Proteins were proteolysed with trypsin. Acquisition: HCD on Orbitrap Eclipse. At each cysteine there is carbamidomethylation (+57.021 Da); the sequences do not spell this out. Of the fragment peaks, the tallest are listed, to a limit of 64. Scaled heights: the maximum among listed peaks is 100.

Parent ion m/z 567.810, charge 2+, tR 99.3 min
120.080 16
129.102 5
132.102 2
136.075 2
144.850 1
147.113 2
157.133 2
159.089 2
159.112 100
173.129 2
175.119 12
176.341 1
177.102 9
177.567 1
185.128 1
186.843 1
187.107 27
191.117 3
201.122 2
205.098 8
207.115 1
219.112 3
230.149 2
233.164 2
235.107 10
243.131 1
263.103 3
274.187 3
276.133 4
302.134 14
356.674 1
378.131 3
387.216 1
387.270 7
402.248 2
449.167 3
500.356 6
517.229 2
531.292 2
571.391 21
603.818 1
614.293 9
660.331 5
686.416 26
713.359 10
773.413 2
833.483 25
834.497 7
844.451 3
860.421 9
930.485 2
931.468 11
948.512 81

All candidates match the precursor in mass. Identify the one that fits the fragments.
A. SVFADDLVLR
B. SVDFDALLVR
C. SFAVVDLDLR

It is B, SVDFDALLVR.

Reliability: near certain, 99%
Peak annotations:
  120.08 Imm-F
  157.13 internal AL-28
  159.11 a2
  175.12 y1
  185.13 internal AL
  187.11 b2
  235.11 internal DF-28
  263.10 internal DF
  274.19 y2
  302.13 b3
  378.13 internal DFD
  387.27 y3
  449.17 internal DFDA
  500.36 y4
  571.39 y5
  686.42 y6
  833.48 y7
  948.51 y8